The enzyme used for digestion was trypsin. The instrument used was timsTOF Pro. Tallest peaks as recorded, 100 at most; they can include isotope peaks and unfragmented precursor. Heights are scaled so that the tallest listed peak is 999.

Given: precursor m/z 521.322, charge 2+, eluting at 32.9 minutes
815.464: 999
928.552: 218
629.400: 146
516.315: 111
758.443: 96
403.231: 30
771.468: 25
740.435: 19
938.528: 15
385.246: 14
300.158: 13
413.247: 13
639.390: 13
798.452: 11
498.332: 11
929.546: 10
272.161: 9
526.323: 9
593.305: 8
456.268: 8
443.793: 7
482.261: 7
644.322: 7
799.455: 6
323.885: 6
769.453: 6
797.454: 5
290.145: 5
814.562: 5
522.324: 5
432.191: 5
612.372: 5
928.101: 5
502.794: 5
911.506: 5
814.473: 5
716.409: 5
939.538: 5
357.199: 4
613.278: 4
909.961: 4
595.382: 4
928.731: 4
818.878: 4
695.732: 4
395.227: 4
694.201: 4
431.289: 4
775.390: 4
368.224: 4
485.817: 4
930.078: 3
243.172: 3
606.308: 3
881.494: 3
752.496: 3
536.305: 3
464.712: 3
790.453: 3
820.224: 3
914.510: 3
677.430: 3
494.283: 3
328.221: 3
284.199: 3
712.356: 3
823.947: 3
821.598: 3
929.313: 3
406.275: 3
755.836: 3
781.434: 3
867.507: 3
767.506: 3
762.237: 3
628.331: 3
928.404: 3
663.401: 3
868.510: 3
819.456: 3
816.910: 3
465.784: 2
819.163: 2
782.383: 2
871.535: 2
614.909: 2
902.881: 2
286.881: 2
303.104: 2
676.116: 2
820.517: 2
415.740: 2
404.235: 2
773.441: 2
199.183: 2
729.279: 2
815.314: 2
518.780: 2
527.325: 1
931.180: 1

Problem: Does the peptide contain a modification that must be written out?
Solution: None to report.

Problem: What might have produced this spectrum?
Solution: LLGEILLDR
Confidence: good, 95%

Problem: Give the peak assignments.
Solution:
290.145  y2
403.231  y3
516.315  y4
629.400  y5
758.443  y6
815.464  y7
928.552  y8
284.199  b3
526.323  b5
752.496  b7
612.372  y5-NH3
740.435  y6-H2O
797.454  y7-H2O
456.268  y8-NH3²⁺
395.227  b4-H2O
199.183  a2
498.332  a5
300.158  internal-LGE
404.235  y3+i
527.325  b5+i

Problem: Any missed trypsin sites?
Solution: Count: 0.

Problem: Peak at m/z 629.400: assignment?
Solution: The signal at m/z 629.400 corresponds to y5, namely the last 5 residues (ILLDR), charge 1+.

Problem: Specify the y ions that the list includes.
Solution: y2, y3, y4, y5, y6, y7 and y8.